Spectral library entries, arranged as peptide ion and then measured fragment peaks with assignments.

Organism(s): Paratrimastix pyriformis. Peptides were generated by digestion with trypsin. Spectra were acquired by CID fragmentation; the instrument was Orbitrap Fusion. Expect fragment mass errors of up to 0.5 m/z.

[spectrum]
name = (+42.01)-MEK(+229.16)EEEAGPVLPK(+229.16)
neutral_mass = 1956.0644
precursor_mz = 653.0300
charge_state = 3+
197.1|0.02
230.2|0.01
237.3|0.02
254.2|0.01
293.6|0.01
310.3|0.03
367.3|0.02
376.2|0.03 <y1>
391.9|0.28 <y5++>
420.5|0.07 <y6++>
438.1|0.02
456.2|0.02
459.8|0.02 <b5++>
472.7|0.07
473.3|0.87 <y2>
474.3|0.22 <y2 isotope>
475.3|0.02
501.8|0.01
515.2|0.01
520.2|0.02
524.4|0.07 <b6++>
550.9|0.02 <b7-H2O++>
560.0|0.07 <b7++>
586.4|0.12 <y3>
587.4|0.03 <y3 isotope>
588.5|0.13 <b8++>
631.1|0.01
632.1|0.03
637.1|0.05 <b9++>
640.9|0.01
644.4|0.01
663.4|0.01
672.5|0.10
677.5|0.03 <b10-H2O++>
686.5|0.59 <b10++>
734.1|0.01
735.5|0.01
742.0|0.02
743.2|1.00 <b11++>
744.9|0.03
782.5|0.09 <y5>
783.6|0.04 <y5 isotope>
786.4|0.02
789.2|0.01
789.8|0.01
839.5|0.04 <y6>
840.6|0.01 <y6 isotope>
856.0|0.01
918.5|0.01
1047.5|0.03 <b6>
1048.5|0.02 <b6 isotope>
1100.6|0.01
1118.6|0.06 <b7>
1119.6|0.04 <b7 isotope>
1148.6|0.01
1151.6|0.01
1157.6|0.02
1158.6|0.01
1175.6|0.15 <b8>
1176.8|0.12 <b8 isotope>
Probability: 0.99